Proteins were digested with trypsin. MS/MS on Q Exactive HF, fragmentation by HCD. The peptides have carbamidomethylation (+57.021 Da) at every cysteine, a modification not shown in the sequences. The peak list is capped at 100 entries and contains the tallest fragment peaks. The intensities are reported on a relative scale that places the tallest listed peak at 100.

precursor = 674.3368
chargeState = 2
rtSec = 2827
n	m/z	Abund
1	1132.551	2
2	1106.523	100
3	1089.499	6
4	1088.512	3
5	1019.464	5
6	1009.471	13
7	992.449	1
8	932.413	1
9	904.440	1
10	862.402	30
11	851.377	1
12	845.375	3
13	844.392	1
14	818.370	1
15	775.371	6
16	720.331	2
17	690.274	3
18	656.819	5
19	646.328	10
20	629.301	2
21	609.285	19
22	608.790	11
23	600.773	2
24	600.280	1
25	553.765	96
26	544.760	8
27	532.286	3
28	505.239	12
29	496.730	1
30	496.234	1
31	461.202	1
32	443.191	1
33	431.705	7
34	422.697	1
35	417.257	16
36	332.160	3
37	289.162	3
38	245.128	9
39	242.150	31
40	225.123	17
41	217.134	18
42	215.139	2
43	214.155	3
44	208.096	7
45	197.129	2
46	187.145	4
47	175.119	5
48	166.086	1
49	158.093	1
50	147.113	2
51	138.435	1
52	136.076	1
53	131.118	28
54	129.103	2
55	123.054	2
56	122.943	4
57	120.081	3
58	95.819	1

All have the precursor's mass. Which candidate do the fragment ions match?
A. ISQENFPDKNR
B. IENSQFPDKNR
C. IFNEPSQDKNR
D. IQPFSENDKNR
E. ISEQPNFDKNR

(D)
b and y ions with a match: 4 for A, 4 for B, 4 for C, 13 for D and 4 for E.

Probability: 0.99
Fragment annotation: 120.081 -> imm F | 158.093 -> y1-NH3 | 175.119 -> y1 | 214.155 -> a2 | 217.134 -> internal-PF-CO | 225.123 -> b2-NH3 | 242.150 -> b2 | 245.128 -> internal-PF | 289.162 -> y2 | 332.160 -> internal-PFS | 417.257 -> y3 | 422.697 -> y7-H2O^2+ | 431.705 -> y7^2+ | 461.202 -> internal-PFSE | 496.234 -> y8-H2O^2+ | 496.730 -> y8-NH3^2+ | 505.239 -> y8^2+ | 532.286 -> y4 | 544.760 -> y9-H2O^2+ | 553.765 -> y9^2+ | 608.790 -> y10-H2O^2+ | 609.285 -> y10-NH3^2+ | 629.301 -> y5-NH3 | 646.328 -> y5 | 690.274 -> internal-PFSEND | 775.371 -> y6 | 844.392 -> y7-H2O | 845.375 -> y7-NH3 | 862.402 -> y7 | 992.449 -> y8-NH3 | 1009.471 -> y8 | 1088.512 -> y9-H2O | 1089.499 -> y9-NH3 | 1106.523 -> y9